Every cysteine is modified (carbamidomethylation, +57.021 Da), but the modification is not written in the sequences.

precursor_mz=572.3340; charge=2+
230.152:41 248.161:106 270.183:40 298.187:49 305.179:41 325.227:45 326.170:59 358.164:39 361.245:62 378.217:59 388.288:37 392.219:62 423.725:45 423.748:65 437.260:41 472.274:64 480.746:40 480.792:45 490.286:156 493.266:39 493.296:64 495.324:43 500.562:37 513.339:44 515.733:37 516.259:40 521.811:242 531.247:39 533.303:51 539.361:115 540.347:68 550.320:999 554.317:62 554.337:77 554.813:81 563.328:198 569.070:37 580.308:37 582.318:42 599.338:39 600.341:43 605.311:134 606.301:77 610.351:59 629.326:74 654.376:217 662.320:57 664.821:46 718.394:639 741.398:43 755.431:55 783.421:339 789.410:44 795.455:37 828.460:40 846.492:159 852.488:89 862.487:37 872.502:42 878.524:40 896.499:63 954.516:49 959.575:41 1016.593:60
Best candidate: [+26.0157]-TGLKLDELTK [85%]; something unlisted [15%]
Monoisotopic mass: 1142.6547 Da
Intensity explained: 44%
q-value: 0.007
Measured neutral mass: 1142.653 Da
Residues whose order the peaks leave open: T9-K10
Peak assignments:
230.152 41 y(2)-H2O+
248.161 106 y(2)+
270.183 40 b(5)++
298.187 49 unknown
305.179 41 unknown
325.227 45 unknown
326.170 59 unknown
358.164 39 unknown
361.245 62 y(3)+
378.217 59 unknown
388.288 37 unknown
392.219 62 b(7)++
423.725 45 unknown
423.748 65 y(7)++
437.260 41 unknown
472.274 64 y(4)-H2O+
480.746 40 unknown
480.792 45 unknown
490.286 156 y(4)+
493.266 39 unknown
493.296 64 unknown
495.324 43 unknown
500.562 37 unknown
513.339 44 unknown
515.733 37 unknown
516.259 40 unknown
521.811 242 unknown
531.247 39 unknown
533.303 51 unknown
539.361 115 b(5)+
540.347 68 unknown
550.320 999 unknown
554.317 62 unknown
554.337 77 unknown
554.813 81 unknown
563.328 198 precursor-H2O++
569.070 37 unknown
580.308 37 unknown
582.318 42 unknown
599.338 39 unknown
600.341 43 unknown
605.311 134 y(5)+
606.301 77 unknown
610.351 59 unknown
629.326 74 unknown
654.376 217 b(6)+
662.320 57 unknown
664.821 46 unknown
718.394 639 y(6)+
741.398 43 unknown
755.431 55 a(7)+
783.421 339 b(7)+
789.410 44 unknown
795.455 37 unknown
828.460 40 unknown
846.492 159 y(7)+
852.488 89 unknown
862.487 37 unknown
872.502 42 unknown
878.524 40 unknown
896.499 63 b(8)+
954.516 49 unknown
959.575 41 y(8)+
1016.593 60 y(9)+

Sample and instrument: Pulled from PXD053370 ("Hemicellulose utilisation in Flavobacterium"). The specimen is from Flavobacterium sp. F52. Recorded for this sample: strain: DSM2064 (UW101); material: whole cells; medium: minimal A medium with xyloglucan. The digestion used trypsin. Analysis was carried out on Orbitrap Fusion.